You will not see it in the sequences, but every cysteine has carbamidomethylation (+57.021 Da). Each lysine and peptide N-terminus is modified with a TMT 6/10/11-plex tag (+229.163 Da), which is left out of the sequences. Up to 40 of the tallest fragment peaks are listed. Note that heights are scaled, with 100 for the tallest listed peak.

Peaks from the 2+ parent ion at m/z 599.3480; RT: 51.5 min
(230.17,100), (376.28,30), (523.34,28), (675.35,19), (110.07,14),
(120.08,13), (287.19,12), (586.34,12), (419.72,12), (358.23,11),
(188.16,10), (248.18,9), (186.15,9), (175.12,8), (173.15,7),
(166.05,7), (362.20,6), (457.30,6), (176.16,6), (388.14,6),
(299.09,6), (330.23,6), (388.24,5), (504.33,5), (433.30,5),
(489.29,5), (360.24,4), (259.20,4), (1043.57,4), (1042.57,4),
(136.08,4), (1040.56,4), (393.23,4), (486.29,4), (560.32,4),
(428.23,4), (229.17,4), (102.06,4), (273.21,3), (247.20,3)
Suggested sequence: GTTADFK
Estimated confidence: 99%
Lower-ranked matches: none close
Formula: C48[13C]8H90N10[15N]2O16
Theoretical neutral mass: 1196.6807 Da
Error: +0.6 ppm
Share of listed intensity explained: 55%
Bonds covered: 6 of 6
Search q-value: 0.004
Neutral mass: 1196.681 Da
Peptide ends: one end was not made by the enzyme
Residues the ladder does not order: none
What each peak is:
  120.08 F immonium
  230.17 whole tag
  259.20 a1
  287.19 b1
  360.24 a2
  376.28 y1
  388.24 b2
  489.29 b3
  523.34 y2
  560.32 b4
  675.35 b5

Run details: Source species: Emiliania huxleyi. Proteins were digested with trypsin. Instrument and fragmentation method: Q Exactive HF, HCD.